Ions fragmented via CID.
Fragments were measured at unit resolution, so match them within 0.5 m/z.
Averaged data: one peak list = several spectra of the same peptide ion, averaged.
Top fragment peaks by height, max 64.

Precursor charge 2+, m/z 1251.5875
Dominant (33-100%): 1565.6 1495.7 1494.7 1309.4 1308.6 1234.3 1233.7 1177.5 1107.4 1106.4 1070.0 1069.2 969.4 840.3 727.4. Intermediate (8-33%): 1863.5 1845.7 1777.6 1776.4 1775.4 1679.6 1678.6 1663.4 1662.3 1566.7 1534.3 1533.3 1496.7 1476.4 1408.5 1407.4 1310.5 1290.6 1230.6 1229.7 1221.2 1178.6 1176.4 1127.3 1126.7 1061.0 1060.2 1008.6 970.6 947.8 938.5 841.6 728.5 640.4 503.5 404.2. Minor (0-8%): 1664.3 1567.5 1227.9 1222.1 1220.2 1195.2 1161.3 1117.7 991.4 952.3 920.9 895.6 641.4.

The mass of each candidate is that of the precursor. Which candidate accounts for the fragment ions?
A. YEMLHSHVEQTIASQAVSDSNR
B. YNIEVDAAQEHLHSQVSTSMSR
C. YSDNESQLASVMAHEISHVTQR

Option: C; peptide: YSDNESQLASVMAHEISHVTQR.

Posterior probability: 99%
Peak identities: y19++ (1069.2); y11 (1308.6); y10 (1177.5); y9 (1106.4); y13 (1494.7); y8 (969.4); y6 (727.4); y11 iso1 (1309.4); y14 (1565.6); y7 (840.3); y13 iso1 (1495.7); y9 iso1 (1107.4); y10 iso1 (1178.6); y17++ (947.8); y14 iso1 (1566.7); y8 iso1 (970.6); b14 (1533.3); y20++ (1126.7); y12 (1407.4); y15 (1678.6); y6 iso1 (728.5); b11-H2O (1176.4); y12 iso1 (1408.5); b14 iso1 (1534.3); b17-NH3 (1845.7); y3 (404.2); y5 (640.4); y15 iso1 (1679.6); y17-H2O++ (938.5); y11-H2O (1290.6); y8-NH3 (952.3); y20-H2O++ (1117.7); b9-NH3 (991.4)